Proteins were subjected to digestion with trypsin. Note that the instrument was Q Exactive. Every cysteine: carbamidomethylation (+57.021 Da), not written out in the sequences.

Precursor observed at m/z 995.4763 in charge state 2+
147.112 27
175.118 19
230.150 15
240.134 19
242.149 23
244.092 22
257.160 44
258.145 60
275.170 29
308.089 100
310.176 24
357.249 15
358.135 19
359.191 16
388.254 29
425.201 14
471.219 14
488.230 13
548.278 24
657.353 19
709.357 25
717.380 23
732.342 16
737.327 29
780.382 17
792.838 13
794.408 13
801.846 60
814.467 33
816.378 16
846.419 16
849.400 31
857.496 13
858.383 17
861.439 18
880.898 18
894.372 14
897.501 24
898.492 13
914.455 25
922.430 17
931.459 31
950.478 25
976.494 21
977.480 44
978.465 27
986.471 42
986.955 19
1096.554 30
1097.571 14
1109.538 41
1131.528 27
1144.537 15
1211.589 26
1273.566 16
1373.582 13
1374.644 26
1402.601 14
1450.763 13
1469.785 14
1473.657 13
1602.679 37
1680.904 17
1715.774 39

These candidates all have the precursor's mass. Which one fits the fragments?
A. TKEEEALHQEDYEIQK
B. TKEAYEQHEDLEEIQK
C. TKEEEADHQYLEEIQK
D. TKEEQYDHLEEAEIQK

Result: D, TKEEQYDHLEEAEIQK. Matched b and y ions: 15 for A, 14 for B, 15 for C and 24 for D.

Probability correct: 0.99
Fragment matches:
- 147.11: y1
- 275.17: y2
- 388.25: y3
- 717.38: y6
- 846.42: y7
- 1096.55: y9
- 1211.59: y10
- 1374.64: y11
- 816.38: y13++
- 880.90: y14++
- 230.15: b2
- 359.19: b3
- 488.23: b4
- 894.37: b7
- 1144.54: b9
- 1273.57: b10
- 1402.60: b11
- 1473.66: b12
- 737.33: b12++
- 1602.68: b13
- 801.85: b13++
- 1715.77: b14
- 858.38: b14++
- 922.43: b15++
- 257.16: y2-H2O
- 258.15: y2-NH3
- 792.84: b13-H2O++
- 986.47: p-H2O++
- 986.96: p-NH3++
- 242.15: int IQ